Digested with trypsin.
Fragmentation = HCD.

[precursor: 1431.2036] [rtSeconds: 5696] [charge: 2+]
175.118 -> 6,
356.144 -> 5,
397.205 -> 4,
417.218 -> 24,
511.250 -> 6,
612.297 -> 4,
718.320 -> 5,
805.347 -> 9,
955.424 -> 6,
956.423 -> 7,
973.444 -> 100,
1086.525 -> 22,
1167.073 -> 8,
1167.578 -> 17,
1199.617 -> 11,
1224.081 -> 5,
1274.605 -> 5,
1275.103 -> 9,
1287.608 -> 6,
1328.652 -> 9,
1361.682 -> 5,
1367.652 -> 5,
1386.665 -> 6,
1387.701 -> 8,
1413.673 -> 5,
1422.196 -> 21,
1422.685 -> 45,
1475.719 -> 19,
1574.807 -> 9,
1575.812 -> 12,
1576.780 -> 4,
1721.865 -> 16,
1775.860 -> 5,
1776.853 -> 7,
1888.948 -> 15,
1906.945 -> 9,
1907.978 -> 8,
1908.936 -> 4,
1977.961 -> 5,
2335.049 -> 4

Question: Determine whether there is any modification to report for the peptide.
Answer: No modification to report.

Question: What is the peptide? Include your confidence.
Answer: EIATNPEEAGKFVFEIIPASWDQNR
Match confidence: 99%

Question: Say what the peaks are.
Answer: {"973.44": "y8", "1422.69": "precursor-NH3++", "417.22": "y3", "1086.53": "y9", "1422.20": "precursor-H2O++", "1475.72": "y12", "1167.58": "y20++ iso1", "1721.87": "y14", "1888.95": "b17", "1575.81": "y13 iso1", "1199.62": "y10", "1906.95": "y16", "1328.65": "y11", "1275.10": "y22++ iso1", "805.35": "y6", "1574.81": "y13", "1167.07": "y20++", "1776.85": "b16 iso1", "956.42": "y8-NH3", "1287.61": "b12", "511.25": "b5-H2O", "1386.67": "b13", "955.42": "b9", "175.12": "y1", "718.32": "y5", "356.14": "internal PEE", "1274.61": "y22++", "1775.86": "b16", "1224.08": "y21++", "612.30": "internal PEEAGK", "397.21": "b4-H2O"}

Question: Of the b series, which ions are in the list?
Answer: b9, b12, b13, b16 and b17.

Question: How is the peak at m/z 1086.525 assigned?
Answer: The annotation at m/z 1086.525 is y9, which stands for the last 9 residues (IPASWDQNR), charge 1+.

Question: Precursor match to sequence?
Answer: The deviation from the calculated m/z of 1431.2089 is -3.7 ppm.

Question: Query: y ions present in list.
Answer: y1, y3, y5, y6, y8, y9, y10, y11, y12, y13, y14, y16, y20, y21 and y22.